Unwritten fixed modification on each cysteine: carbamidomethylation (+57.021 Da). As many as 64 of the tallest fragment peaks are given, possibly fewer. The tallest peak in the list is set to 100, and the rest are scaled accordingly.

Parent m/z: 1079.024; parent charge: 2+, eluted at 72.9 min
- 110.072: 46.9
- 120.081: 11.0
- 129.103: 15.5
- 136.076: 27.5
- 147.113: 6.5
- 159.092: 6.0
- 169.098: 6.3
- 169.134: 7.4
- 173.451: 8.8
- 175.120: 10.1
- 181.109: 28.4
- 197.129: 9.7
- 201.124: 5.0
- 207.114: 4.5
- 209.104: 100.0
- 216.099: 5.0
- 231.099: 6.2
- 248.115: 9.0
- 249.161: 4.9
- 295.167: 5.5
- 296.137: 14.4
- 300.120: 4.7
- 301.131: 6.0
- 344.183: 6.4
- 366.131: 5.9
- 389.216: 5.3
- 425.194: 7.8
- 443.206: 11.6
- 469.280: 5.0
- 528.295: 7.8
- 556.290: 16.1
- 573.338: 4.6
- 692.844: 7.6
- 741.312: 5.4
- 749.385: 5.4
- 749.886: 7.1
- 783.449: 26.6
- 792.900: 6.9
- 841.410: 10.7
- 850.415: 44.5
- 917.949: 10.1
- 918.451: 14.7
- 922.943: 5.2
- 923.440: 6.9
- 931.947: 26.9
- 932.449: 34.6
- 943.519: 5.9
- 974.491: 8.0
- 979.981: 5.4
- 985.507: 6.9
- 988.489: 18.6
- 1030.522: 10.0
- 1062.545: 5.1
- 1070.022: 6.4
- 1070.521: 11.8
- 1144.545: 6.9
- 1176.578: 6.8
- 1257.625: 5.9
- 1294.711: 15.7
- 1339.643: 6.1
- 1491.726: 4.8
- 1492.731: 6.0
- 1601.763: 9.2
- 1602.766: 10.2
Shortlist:
1) HASFIGNFRPEQISDYLY [confident]
Theoretical neutral mass: 2156.0327 Da
Intensity explained: 66%
Bond coverage: 11 of 17
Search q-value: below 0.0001
Precursor neutral mass: 2156.033 Da
Residues whose order the peaks leave open: H1-A2, G6-R9, P10-Q12
Assigned peaks:
y2	295.167
y13	1601.763
b2	209.104
b3	296.137
b4	443.206
b5	556.290
b9	1030.522
b12(2+)	692.844
b13(2+)	749.385
b14(2+)	792.900
b15(2+)	850.415
b16(2+)	931.947
b17(2+)	988.489
b4-H2O	425.194
b15-H2O(2+)	841.410
b16-H2O(2+)	922.943
b16-NH3(2+)	923.440
b17-NH3(2+)	979.981
a2	181.109
a5	528.295
prec-H2O(2+)	1070.022
prec-NH3(2+)	1070.521
internal IS	201.124
internal SDY	366.131
imm H	110.072
imm F	120.081
imm Y	136.076
b13(2+) M+1	749.886
b16(2+) M+1	932.449
y13 M+1	1602.766

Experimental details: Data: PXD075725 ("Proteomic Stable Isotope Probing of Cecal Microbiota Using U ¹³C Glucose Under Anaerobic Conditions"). Sample details: organism: mouse cecal microbiota; treatment: 100% U-13C glucose labelling; medium: deoxygenated M9 medium with 0.3 g/L sodium thioglycolate; setting: anaerobic incubation. Proteins were digested with trypsin. Note that the data were acquired on Orbitrap Fusion Lumos with HCD fragmentation.